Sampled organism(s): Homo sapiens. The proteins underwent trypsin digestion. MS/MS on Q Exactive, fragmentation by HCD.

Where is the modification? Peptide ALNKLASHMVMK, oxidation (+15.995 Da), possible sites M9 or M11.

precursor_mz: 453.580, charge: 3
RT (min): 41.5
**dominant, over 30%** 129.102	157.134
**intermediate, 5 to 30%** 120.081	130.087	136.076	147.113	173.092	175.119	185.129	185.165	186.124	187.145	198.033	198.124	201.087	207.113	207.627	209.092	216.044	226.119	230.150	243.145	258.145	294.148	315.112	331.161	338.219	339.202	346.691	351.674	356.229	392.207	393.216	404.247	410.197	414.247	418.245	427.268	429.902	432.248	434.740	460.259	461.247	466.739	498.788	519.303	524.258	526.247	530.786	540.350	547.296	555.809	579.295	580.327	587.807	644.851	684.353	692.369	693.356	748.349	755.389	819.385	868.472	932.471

The evidence from y2 at 294.148 and y3 at 393.216 fits M11 and not M9. M11 is the site: ALNKLASHMVM[+15.9949]K.

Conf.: 98%
What each peak is:
m/z 147.113: y1 +K
m/z 294.148: y2 +M[+15.9949]
m/z 393.216: y3 +V
m/z 524.258: y4 +M
m/z 331.161: y5(2+) +H
m/z 748.349: y6 +S
m/z 819.385: y7 +A
m/z 410.197: y7(2+)
m/z 932.471: y8 +L
m/z 466.739: y8(2+)
m/z 530.786: y9(2+) +K
m/z 587.807: y10(2+) +N
m/z 392.207: y10(3+)
m/z 429.902: y11(3+) +L
m/z 185.129: b2 +AL
m/z 427.268: b4 +NK
m/z 540.350: b5 +L
m/z 418.245: b8(2+) +ASH
m/z 129.102: y1-H2O
m/z 130.087: y1-NH3
m/z 230.150: y2-CH4SO
m/z 460.259: y4-CH4SO
m/z 684.353: y6-CH4SO
m/z 755.389: y7-CH4SO
m/z 868.472: y8-CH4SO
m/z 434.740: y8-CH4SO(2+)
m/z 498.788: y9-CH4SO(2+)
m/z 555.809: y10-CH4SO(2+)
m/z 579.295: y10-NH3(2+)
m/z 157.134: a2
m/z 432.248: precursor-CH4SO(3+)
m/z 356.229: internal LNK